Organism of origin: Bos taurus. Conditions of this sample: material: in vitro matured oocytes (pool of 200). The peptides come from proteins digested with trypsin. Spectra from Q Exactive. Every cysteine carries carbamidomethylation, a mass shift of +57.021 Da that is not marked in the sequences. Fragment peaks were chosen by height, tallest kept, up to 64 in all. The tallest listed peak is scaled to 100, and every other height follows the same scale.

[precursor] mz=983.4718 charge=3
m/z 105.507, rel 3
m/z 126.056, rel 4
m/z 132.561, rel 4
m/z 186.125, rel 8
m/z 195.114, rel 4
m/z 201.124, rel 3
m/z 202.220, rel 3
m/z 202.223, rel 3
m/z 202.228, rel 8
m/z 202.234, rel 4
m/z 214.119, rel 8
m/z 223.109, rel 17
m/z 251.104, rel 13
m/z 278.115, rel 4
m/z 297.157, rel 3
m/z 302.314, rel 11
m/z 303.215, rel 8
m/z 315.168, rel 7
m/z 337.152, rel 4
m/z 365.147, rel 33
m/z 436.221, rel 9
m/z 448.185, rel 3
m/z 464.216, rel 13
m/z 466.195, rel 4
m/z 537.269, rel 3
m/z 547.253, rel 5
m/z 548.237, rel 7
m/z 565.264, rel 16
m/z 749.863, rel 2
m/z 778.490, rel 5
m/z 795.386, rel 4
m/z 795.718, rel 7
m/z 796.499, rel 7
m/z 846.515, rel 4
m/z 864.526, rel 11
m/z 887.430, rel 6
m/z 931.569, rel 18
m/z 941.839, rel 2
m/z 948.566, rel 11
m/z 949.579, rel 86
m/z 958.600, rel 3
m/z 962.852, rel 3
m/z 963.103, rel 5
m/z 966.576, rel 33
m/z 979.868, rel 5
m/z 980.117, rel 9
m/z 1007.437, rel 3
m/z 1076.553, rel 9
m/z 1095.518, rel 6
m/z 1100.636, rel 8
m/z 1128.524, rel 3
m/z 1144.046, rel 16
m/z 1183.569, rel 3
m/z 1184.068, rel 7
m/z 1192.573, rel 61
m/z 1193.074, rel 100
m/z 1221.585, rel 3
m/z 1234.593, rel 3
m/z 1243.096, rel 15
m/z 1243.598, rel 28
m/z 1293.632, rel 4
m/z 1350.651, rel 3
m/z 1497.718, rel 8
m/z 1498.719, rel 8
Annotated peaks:
303.215	y2 +RK
1497.718	y11
1095.518	y17++
1144.046	y18++ +P
1192.573	y19++ +P
1243.096	y20++ +T
251.104	b2 +SY
365.147	b3 +N
464.216	b4 +V
565.264	b5 +T
1183.569	y19-H2O++
1184.068	y19-NH3++
1234.593	y20-NH3++
547.253	b5-H2O
548.237	b5-NH3
223.109	a2
337.152	a3
436.221	a4
537.269	a5
297.157	int(NVT-H2O)
315.168	int(NVT)
1193.074	y19++ isotope
1243.598	y20++ isotope
1498.719	y11 isotope
Call: SYNVTPPPIEESHPYYHEIYNDRK
Probability correct: 0.90
Mods: none; Calculated monoisotopic mass: 2947.3777 Da; Intensity explained: 54%; Precursor neutral mass: 2947.394 Da; Order not shown by the fragments: S1-Y2, P8-H13, P14-D22, R23-K24